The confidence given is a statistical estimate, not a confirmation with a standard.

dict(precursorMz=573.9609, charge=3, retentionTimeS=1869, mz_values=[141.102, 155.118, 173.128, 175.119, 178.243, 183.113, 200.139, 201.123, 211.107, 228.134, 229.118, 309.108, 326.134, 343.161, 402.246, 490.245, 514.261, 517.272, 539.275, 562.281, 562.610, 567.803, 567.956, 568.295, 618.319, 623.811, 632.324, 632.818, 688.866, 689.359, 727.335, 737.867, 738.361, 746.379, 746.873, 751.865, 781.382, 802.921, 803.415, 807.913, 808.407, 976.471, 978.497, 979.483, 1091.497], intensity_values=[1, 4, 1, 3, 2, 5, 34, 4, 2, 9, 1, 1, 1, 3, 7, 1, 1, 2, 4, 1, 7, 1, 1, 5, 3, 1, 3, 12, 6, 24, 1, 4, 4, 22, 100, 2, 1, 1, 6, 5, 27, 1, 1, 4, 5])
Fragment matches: 175.119: y1 +R, 402.246: y3 +LN, 517.272: y4 +N[Deamidated], 618.319: y5 +T, 781.382: y6 +Y, 979.483: y8 +PT, 490.245: y8²⁺, 568.295: y9²⁺ +R, 632.818: y10²⁺ +E, 689.359: y11²⁺ +I, 746.873: y12²⁺ +D, 803.415: y13²⁺ +L, 228.134: b2 +NL, 343.161: b3 +D, 623.811: y10-H2O²⁺, 737.867: y12-H2O²⁺, 738.361: y12-NH3²⁺, 211.107: b2-NH3, 326.134: b3-NH3, 200.139: a2, 567.956: parent-H2O³⁺, 201.123: int LD-CO, 229.118: int LD, 514.261: int DIER
Likeliest peptide: NLDIERPTYTN[Deamidated]LNR (0.95)
Modifications: deamidation on N11 | Theoretical neutral mass: 1718.8588 Da | Backbone bonds with an ion: 11 of 13 | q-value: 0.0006

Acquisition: Derived from Homo sapiens. The sample: material: post mortem brain cortex. Proteins were proteolysed with trypsin. Which instrument and fragmentation? Orbitrap Fusion Lumos and HCD.